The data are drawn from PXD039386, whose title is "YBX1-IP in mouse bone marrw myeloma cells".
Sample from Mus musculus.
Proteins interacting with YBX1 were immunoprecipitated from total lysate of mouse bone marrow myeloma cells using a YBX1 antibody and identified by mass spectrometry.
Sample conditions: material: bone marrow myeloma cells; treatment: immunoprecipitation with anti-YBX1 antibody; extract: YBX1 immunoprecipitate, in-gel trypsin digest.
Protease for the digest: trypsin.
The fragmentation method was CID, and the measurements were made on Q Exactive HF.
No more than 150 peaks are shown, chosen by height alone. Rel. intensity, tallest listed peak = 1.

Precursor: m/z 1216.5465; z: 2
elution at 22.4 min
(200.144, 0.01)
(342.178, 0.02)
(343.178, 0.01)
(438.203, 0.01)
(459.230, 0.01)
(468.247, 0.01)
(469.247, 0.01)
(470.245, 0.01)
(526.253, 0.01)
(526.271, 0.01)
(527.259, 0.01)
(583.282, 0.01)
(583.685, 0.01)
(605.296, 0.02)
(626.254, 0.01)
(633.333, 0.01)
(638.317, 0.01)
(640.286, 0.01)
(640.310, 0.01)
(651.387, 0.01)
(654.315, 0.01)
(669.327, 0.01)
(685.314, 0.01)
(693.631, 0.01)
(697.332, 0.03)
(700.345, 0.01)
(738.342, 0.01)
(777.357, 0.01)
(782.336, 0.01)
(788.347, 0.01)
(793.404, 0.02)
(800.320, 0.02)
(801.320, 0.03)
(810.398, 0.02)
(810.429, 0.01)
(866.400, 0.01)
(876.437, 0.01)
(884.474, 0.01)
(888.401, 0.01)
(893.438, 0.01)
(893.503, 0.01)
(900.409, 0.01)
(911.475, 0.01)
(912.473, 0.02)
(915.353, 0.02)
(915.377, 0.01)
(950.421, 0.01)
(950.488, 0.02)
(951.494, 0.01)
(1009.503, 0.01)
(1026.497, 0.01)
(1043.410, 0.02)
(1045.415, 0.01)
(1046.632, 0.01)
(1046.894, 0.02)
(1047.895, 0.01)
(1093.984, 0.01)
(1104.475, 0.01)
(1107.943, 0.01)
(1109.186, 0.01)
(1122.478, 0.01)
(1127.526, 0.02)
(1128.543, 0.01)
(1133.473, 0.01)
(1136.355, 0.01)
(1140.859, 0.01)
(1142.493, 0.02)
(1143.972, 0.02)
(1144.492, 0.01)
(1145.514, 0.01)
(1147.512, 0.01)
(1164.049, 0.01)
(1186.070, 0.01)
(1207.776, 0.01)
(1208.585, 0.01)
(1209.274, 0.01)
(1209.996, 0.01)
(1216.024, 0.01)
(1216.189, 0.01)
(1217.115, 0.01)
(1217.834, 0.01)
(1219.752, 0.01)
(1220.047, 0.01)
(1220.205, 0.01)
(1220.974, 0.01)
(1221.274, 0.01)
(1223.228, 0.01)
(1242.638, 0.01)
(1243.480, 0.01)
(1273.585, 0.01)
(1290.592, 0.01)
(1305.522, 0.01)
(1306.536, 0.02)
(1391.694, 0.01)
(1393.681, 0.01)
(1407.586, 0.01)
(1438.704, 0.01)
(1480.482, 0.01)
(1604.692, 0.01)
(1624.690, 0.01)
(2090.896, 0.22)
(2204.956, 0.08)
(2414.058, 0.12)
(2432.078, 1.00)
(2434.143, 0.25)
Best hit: (+57.02)-VANPSGNLTDTYVQDC(+57.02)GDGTYK
Confidence in the match: about even, 40%
Measured neutral mass: 2431.078 Da
Identified fragments: 2432.078 (precursor) | 2090.896 (y19) | 2204.956 (y20) | 697.332 (b7) | 1142.493 (y10) | 342.178 (b3) | 810.398 (b8) | 1043.410 (y9) | 800.320 (y7) | 1127.526 (b11) | 915.353 (y8) | 911.475 (b9) | 640.286 (y6) | 893.438 (b9-H2O) | 1026.497 (b10) | 1093.984 (y20-H2O++) | 583.282 (b6) | 1290.592 (b12) | 1273.585 (b12-NH3) | 1305.522 (y11) | 468.247 (y4) | 526.271 (b5)